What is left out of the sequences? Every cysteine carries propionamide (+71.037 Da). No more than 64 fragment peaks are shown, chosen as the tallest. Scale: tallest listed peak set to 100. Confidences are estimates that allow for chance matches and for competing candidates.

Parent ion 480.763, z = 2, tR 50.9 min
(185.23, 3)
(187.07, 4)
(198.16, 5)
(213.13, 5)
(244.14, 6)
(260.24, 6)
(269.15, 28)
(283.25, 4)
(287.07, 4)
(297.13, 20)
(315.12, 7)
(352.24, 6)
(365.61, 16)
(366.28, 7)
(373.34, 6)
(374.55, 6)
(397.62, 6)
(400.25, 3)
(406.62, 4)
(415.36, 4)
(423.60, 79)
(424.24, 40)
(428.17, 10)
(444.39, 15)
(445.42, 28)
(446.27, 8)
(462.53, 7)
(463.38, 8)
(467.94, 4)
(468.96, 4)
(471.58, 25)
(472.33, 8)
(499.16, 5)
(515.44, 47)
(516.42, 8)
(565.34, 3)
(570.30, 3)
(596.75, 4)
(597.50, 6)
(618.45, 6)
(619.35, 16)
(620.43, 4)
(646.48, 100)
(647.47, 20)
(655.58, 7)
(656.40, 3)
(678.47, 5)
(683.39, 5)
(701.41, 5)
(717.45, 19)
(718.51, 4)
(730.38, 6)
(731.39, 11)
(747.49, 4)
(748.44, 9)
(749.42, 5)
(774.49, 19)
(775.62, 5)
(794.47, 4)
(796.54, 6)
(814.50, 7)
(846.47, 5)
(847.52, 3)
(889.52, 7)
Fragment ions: 260.24 is y2 +LK, 373.34 is y3 +L, 444.39 is y4 +A, 515.44 is y5 +A, 646.48 is y6 +M, 717.45 is y7 +A, 774.49 is y8 +G, 889.52 is y9 +N[Deamidated], 445.42 is y9(2+), 187.07 is b2 +AN[Deamidated], 244.14 is b3 +G, 315.12 is b4 +A, 701.41 is b8, 814.50 is b9 +L, 297.13 is b4-H2O, 428.17 is b5-H2O, 499.16 is b6-H2O, 570.30 is b7-H2O, 683.39 is b8-H2O, 796.54 is b9-H2O, 471.58 is precursor-H2O(2+), 516.42 is y5 13C, 647.47 is y6 13C, 718.51 is y7 13C, 775.62 is y8 13C
Ranking: {"AN[Deamidated]GAMAALLK": "99%"}
PTMs: deamidation on N2
Monoisotopic mass: 959.5110 Da
From protein: Formate--tetrahydrofolate ligase (fhs, Q189R2)
Location: 241-250
Measured neutral mass: 959.511 Da
Order not fixed by the main ion series: none

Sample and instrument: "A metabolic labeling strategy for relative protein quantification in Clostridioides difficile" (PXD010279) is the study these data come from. Species of origin: Clostridioides difficile 630. Recorded for this sample: strain: 630Δerm; material: cells; extract: cytosolic protein fraction; medium: brain heart infusion (BHI) complex medium; time: late exponential phase; internal standard: 15N-labelled cells grown on 15N-CDCM. Proteins were digested with trypsin. MS2 spectra: CID, acquired on LTQ Orbitrap Velos. Fragments were measured at unit resolution, so match them within 0.5 m/z.